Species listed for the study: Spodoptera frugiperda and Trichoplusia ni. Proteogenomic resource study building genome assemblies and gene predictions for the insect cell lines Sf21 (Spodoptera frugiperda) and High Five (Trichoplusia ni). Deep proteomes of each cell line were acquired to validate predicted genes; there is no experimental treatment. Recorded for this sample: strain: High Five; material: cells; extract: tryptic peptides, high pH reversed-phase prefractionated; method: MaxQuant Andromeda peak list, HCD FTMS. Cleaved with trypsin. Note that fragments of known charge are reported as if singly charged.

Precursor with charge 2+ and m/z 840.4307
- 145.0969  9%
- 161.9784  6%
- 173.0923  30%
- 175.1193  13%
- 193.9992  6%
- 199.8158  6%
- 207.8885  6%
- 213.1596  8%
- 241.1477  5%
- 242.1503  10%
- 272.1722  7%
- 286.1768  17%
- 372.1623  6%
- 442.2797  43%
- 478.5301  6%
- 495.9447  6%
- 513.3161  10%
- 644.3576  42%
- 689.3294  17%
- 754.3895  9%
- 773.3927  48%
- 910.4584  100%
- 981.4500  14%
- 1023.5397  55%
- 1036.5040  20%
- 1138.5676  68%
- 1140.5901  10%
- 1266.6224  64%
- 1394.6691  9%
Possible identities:
- TALQQDLHEMAPGLR - 99%
Mods: none; Formula: C71H118N22O23S; Mass error: +0.5 ppm; Intensity explained: 87%; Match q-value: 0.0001; Observed mass: 1678.847 Da; Residues whose order the peaks leave open: T1-A2, P12-L14
Assigned peaks: 145.0969 a2+; 173.0923 b2+; 175.1193 y1+; 242.1503 int(LQ); 286.1768 b3+; 442.2797 y4+; 513.3161 y5+; 644.3576 y6+; 689.3294 y12-NH3++; 754.3895 y13++; 773.3927 y7+; 910.4584 y8+; 1023.5397 y9+; 1036.5040 b9+; 1138.5676 y10+; 1266.6224 y11+; 1394.6691 y12+